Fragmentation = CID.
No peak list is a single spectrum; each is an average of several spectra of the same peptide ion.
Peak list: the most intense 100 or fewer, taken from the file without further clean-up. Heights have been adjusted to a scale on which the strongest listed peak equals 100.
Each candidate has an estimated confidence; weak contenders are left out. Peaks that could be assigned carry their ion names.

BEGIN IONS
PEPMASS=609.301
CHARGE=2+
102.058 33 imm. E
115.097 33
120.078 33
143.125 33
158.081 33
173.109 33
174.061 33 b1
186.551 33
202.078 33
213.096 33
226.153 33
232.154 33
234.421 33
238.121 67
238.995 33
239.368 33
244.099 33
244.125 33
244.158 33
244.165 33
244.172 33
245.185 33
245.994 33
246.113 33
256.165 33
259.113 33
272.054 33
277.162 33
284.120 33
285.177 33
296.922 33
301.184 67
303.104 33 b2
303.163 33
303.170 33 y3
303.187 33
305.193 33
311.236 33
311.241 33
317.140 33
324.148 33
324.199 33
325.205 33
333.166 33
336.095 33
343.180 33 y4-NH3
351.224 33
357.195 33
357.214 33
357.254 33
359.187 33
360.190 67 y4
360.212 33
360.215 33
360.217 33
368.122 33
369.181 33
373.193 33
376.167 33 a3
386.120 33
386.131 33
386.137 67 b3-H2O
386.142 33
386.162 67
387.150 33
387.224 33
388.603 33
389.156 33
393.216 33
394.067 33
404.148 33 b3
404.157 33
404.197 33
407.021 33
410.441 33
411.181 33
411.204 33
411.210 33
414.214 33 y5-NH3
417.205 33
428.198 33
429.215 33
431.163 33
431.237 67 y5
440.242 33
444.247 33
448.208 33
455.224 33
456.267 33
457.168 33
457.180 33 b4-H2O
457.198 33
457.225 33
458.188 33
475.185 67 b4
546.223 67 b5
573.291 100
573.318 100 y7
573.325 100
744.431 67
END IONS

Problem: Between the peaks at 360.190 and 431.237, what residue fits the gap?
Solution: The gap amounts to 71.047; the matching residue is alanine (A) at residue mass 71.037.

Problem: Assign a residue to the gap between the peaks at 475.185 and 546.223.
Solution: That is a gap of 71.038, so it matches alanine (A) (residue mass 71.037).

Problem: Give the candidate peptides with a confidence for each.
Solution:
1. [+42.0106]-METAAVAAAGAGR (0.99)

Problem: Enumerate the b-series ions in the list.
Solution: b1, b2, b3, b4 and b5.

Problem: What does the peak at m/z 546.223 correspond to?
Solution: The annotation at m/z 546.223 is b5, which stands for the first 5 residues (METAA), charge 1+.